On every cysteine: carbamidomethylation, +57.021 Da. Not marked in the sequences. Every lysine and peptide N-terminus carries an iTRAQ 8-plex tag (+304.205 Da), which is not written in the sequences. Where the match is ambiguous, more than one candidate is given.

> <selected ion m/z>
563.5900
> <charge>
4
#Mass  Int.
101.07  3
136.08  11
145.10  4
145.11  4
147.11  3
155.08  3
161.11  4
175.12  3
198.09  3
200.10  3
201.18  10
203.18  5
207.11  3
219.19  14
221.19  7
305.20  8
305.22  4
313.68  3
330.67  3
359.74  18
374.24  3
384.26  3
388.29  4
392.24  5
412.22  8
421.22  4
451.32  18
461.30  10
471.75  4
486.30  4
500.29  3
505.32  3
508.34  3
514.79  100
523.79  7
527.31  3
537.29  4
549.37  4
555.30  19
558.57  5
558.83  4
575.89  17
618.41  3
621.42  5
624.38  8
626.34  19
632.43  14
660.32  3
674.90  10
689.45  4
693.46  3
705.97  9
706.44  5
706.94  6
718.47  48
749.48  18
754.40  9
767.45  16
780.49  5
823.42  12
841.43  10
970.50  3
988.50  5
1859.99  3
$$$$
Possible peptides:
#1 SYAQSFIKPGIK: secure, 99%
Modifications: only the fixed ones; Chemical formula: C84[13C]21H171N24[15N]3O26; Theoretical neutral mass: 2250.3504 Da; Explained intensity: 51%
Annotated peaks:
718.47: y4
555.30: b2
626.34: b3
359.74: y4²⁺
749.48: y8²⁺
451.32: y1
575.89: y5²⁺
767.45: b8²⁺
632.43: y6²⁺
823.42: b5-H2O
136.08: imm(Y)
841.43: b5
705.97: y7²⁺
754.40: b4
621.42: y3
780.49: int(SFIK)
988.50: b6
392.24: b1
305.22: cleaved tag
537.29: b2-H2O
200.10: int(AQ)
970.50: b6-H2O
384.26: y5³⁺
527.31: a2
693.46: int(FIK)
155.08: int(PG)
101.07: imm(Q)

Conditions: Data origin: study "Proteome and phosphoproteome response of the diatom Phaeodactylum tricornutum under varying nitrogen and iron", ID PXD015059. Taxon: Phaeodactylum tricornutum. Sample conditions: material: cells; fraction: fraction 2. The mass spectrometer used for acquisition was LTQ Orbitrap Velos.